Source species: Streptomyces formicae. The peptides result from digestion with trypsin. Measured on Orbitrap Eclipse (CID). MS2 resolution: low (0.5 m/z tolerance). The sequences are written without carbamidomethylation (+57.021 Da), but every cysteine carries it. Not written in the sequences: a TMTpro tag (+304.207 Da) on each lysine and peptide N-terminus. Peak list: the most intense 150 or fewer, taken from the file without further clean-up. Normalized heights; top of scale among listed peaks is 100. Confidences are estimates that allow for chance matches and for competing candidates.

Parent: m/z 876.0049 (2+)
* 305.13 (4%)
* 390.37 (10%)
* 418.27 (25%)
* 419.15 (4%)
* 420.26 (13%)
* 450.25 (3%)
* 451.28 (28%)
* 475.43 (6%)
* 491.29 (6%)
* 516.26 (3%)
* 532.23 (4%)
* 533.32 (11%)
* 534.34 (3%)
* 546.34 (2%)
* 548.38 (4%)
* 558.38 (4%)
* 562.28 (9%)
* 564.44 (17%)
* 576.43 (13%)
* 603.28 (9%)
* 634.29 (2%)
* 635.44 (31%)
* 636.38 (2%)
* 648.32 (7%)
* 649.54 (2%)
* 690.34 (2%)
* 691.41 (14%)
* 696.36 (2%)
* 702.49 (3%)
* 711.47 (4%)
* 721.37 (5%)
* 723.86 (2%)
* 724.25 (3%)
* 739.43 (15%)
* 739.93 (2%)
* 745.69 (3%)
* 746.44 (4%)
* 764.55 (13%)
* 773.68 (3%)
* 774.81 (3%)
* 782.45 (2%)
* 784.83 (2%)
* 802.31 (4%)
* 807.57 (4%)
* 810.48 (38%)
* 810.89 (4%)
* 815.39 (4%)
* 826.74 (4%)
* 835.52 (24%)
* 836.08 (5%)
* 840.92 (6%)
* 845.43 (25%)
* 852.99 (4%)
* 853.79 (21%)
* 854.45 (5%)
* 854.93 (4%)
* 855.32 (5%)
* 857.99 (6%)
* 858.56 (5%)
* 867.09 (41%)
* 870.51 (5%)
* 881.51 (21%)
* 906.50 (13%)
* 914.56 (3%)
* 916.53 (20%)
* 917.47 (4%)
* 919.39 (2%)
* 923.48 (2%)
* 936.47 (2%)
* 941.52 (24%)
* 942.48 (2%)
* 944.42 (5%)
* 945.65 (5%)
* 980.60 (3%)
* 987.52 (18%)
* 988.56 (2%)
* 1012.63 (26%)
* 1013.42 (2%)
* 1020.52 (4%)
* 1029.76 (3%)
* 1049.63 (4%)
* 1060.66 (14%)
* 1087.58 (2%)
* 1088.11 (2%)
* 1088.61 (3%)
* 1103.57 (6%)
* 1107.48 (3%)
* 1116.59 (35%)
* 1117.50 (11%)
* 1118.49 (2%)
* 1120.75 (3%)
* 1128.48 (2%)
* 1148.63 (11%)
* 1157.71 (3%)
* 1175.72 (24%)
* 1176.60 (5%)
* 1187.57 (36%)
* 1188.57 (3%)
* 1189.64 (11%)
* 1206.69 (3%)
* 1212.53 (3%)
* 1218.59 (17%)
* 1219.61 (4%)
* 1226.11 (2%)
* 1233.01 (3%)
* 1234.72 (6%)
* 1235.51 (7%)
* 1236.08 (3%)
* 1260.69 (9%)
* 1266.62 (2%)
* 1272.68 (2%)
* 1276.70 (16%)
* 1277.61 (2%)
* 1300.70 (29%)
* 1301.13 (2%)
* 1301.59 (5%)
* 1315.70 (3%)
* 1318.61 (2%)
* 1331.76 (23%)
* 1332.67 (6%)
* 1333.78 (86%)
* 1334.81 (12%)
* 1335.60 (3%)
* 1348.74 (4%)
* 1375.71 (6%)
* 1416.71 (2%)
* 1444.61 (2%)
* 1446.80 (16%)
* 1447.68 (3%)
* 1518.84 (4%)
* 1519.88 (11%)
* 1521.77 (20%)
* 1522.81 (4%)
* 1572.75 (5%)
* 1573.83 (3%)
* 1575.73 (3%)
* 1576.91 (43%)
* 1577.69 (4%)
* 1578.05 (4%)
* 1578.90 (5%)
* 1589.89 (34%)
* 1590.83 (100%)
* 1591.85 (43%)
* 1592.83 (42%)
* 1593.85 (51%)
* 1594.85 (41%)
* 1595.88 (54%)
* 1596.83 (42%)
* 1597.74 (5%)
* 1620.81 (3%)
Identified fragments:
y4 516.26
y5 +S 603.28
y6 +V 702.49
y8 +PA 870.51
y9 +A 941.52
y10 +A 1012.63
y11 +Y 1175.72
y12 +T 1276.70
y13 +G 1333.78
b1 +L 418.27
b2 +G 475.43
b3 +T 576.43
b4 +Y 739.43
b5 +A 810.48
b6 +A 881.51
b8 +PA 1049.63
b9 +V 1148.63
b11 +SL 1348.74
b13 +LD 1576.91
y11-H2O 1157.71
y13-H2O 1315.70
b3-H2O 558.38
b4-H2O 721.37
a1 390.37
a3 548.38
a4 711.47
a5 782.45
precursor-H2O^2 867.09
b1 M+1 419.15
y9 M+1 942.48
y11 M+1 1176.60
y12 M+1 1277.61
y13 M+1 1334.81
Likeliest peptide: LGTYAAPAVSLLDR
Conf.: high, 99%
Alternative assignments: n/a
PTMs: only the fixed ones; Elemental formula: C73[13C]7H132N18[15N]2O23; Calculated monoisotopic mass: 1749.9950 Da; Backbone bonds with an ion: 11 of 13; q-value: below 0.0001; Organism: Streptomyces formicae; Neutral mass: 1749.995 Da; Stretches of unproven order: P7-A8, L12-D13